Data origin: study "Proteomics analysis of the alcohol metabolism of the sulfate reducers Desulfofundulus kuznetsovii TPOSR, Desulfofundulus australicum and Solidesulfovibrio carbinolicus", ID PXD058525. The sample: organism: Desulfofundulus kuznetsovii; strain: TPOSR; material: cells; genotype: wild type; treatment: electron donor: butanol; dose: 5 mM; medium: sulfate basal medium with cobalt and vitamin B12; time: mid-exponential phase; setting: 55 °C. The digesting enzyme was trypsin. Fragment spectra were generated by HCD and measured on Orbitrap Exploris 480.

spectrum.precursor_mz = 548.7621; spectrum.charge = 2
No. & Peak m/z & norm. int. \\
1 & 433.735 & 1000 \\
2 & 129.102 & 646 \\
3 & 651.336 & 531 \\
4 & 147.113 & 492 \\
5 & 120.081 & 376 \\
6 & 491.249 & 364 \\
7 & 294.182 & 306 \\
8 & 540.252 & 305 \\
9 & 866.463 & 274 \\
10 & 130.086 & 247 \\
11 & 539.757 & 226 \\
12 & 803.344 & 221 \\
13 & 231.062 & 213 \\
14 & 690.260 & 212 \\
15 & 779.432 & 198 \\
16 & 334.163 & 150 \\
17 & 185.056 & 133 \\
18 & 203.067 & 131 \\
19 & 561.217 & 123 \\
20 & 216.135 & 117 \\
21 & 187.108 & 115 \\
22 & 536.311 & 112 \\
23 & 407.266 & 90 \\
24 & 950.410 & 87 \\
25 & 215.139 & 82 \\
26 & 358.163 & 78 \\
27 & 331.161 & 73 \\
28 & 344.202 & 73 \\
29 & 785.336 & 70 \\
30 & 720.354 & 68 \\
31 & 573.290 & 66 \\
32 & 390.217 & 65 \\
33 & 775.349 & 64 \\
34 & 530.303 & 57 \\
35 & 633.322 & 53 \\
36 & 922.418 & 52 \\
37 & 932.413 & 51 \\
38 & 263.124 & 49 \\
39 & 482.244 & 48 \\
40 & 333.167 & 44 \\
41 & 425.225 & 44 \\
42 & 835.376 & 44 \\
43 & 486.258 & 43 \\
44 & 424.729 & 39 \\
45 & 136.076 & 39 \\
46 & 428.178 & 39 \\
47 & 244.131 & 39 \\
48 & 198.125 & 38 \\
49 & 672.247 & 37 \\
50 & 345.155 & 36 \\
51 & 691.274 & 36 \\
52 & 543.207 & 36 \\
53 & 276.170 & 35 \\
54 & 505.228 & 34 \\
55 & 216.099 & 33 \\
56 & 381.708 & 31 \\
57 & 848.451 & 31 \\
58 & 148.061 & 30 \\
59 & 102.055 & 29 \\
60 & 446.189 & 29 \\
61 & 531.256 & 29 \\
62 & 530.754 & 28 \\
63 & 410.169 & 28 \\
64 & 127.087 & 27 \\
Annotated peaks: 102.055 is Imm-E; 120.081 is Imm-F; 129.102 is y1-H2O; 130.086 is y1-NH3; 147.113 is y1; 198.125 is internal SK-H2O; 203.067 is a2; 216.135 is internal SK; 231.062 is b2; 244.131 is internal KD; 276.170 is y2-H2O; 294.182 is y2; 331.161 is internal DSK; 358.163 is internal DEL; 381.708 is y6-NH3^2+; 390.217 is y6^2+; 407.266 is y3; 424.729 is y7-H2O^2+; 425.225 is y7-NH3^2+; 428.178 is b4-H2O; 433.735 is y7^2+; 446.189 is b4; 482.244 is y8-H2O^2+; 486.258 is internal KDEL; 491.249 is y8^2+; 505.228 is internal DELF; 536.311 is y4; 539.757 is precursor-H2O^2+; 540.252 is precursor-NH3^2+; 543.207 is b5-H2O; 561.217 is b5; 633.322 is y5-H2O; 651.336 is y5; 672.247 is b6-H2O; 690.260 is b6; 775.349 is a7; 779.432 is y6; 785.336 is b7-H2O; 803.344 is b7; 848.451 is y7-H2O; 866.463 is y7; 922.418 is a8; 950.410 is b8
First choice: DDSKDELFK
Estimated probability: 0.99
Alternative assignments: nothing close
Modifications: none
Formula: C47H73N11O19
Calculated monoisotopic mass: 1095.5084 Da
Intensity explained: 86%
Bond coverage: 8 of 8
From protein: Large ribosomal subunit protein uL29 (rpmC, A0A1M6G8I7)
Measured neutral mass: 1095.510 Da
Peptide ends: one end was not made by the enzyme